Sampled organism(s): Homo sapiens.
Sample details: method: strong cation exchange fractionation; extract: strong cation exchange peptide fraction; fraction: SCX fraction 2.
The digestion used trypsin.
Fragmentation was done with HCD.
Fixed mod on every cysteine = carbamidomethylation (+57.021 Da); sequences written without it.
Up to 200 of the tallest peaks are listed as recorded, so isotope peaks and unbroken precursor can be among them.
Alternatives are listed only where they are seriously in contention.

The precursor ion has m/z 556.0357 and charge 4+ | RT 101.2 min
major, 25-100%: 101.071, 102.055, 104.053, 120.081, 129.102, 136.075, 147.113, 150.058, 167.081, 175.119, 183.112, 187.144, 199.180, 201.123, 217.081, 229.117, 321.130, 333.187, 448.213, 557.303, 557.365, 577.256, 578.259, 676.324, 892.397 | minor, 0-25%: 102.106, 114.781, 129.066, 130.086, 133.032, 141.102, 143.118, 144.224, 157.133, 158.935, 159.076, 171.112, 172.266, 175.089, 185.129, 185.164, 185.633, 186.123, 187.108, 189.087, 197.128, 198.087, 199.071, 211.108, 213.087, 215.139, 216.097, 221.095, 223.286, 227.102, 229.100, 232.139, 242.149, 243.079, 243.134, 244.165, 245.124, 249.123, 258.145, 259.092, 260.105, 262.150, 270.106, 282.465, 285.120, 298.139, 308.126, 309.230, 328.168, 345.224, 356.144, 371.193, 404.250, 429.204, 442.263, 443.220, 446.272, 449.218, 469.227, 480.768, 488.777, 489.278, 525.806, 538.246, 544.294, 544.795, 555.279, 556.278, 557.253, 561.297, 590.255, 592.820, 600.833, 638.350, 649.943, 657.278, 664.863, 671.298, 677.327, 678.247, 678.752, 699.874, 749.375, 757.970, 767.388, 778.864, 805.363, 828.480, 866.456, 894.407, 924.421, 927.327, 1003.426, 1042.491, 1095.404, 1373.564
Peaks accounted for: 175.119 y1 +R | 262.150 y2 +S | 333.187 y3 +A | 448.213 y4 +D | 577.256 y5 +E | 676.324 y6 +V | 805.363 y7 +E | 892.397 y8 +S | 129.102 b2++ +KK | 828.480 b7 | 544.294 b9++ +MQ | 600.833 b10++ +L | 664.863 b11++ +Q | 245.124 y2-NH3 | 216.097 y4-NH3++ | 1003.426 y9-NH3 | 101.071 imm Q | 102.055 imm E | 104.053 imm M | 449.218 y4 iso1 | 544.795 b9++ iso1 | 578.259 y5 iso1 | 677.327 y6 iso1
Ranked matches: {"KKLETDLMQLQSEVEDASR selected as M+1": "highly likely, 90%"}
Modified residues: none; Explained intensity: 36%; Bonds covered: 12 of 18; Protein match: Myosin-3 (MYH3, P11055); Species: Homo sapiens; Order taken from the database: L3-L7, M8-Q9